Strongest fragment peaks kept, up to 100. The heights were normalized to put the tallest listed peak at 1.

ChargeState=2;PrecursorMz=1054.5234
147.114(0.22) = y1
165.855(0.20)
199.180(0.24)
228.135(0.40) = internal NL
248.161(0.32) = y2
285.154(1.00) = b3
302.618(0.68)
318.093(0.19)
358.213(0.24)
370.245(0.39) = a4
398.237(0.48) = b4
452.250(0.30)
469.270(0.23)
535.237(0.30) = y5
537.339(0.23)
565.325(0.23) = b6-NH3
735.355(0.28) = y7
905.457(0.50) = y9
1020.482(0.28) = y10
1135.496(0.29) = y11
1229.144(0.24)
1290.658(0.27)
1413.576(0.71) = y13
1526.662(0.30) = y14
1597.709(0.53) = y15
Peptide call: LGNLIAIYDDN(+0.98)GISIDGDTK (0.98)
Elemental formula: C91H146N22O35; Calculated mass: 2107.0321 Da; Precursor error: +0.1 ppm; Matched intensity: 69%; Cleavages seen: 12 of 19; Residues the ladder does not order: L1-N3, Y8-D9, G12-I13, S14-I15, D16-D18

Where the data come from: Species sampled: Aspergillus brasiliensis CBS 101740. Recorded for this sample: strain: CBS 101740; material: conidia; treatment: untreated control; dose: 0 J/cm2. The digesting enzyme was trypsin. Spectra were acquired on Q Exactive HF.